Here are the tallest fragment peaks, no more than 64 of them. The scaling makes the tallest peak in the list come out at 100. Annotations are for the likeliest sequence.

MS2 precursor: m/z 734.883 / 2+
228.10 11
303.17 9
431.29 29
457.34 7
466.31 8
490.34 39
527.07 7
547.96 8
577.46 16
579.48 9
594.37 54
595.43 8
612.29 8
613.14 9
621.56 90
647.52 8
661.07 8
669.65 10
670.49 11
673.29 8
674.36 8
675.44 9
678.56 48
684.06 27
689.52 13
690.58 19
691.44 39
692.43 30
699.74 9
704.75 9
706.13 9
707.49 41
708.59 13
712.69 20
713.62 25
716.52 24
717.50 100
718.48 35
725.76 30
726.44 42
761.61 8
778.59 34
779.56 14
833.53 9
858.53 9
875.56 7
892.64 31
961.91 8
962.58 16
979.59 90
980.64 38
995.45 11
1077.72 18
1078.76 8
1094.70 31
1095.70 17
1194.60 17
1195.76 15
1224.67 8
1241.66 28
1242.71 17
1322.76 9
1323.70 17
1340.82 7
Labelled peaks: 228.10: b2+, 431.29: y3+, 490.34: b4+, 547.96: y9++, 577.46: b5+ or y4-NH3+, 594.37: y4+, 595.43: y4+ isotope, 612.29: y10-H2O++, 621.56: y10++, 673.29: b6-H2O+, 674.36: b6-NH3+, 678.56: y11++, 689.52: y5-H2O+, 690.58: y5-NH3+, 691.44: b6+, 707.49: y5+, 708.59: y5+ isotope, 725.76: precursor-H2O++, 761.61: y6-NH3+, 778.59: y6+, 779.56: y6+ isotope, 858.53: b8-NH3+, 892.64: y7+, 962.58: y8-NH3+, 979.59: y8+, 980.64: y8+ isotope, 1094.70: y9+, 1095.70: y9+ isotope, 1194.60: b10+, 1195.76: b10+ isotope, 1224.67: y10-NH3+, 1241.66: y10+, 1242.71: y10+ isotope, 1322.76: b11+
Suggested sequence: LNFDSNALYRQK
Reliability: 0.99
Theoretical neutral mass: 1467.7470 Da; Matched intensity: 63%; Cleavages seen: 11 of 11; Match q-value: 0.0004; Source protein: Succinate--CoA ligase [ADP-forming] subunit beta (sucC, P80886); Location: 216-227; Protein's organism: Bacillus subtilis; Neutral mass: 1467.751 Da; Order not shown by the fragments: none

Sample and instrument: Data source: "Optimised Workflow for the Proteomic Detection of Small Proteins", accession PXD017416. The sample material stems from Bacillus subtilis subsp. subtilis str. 168. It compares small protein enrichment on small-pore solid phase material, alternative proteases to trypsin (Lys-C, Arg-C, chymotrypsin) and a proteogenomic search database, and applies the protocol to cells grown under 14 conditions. Recorded for this sample: strain: 168 trp+; material: cells; extract: Lys-C digest; method: LTQ Orbitrap Elite, CID. The protein sample was treated with trypsin for digestion. Peptides were fragmented with CID. Fragments were measured at unit resolution, so match them within 0.5 m/z.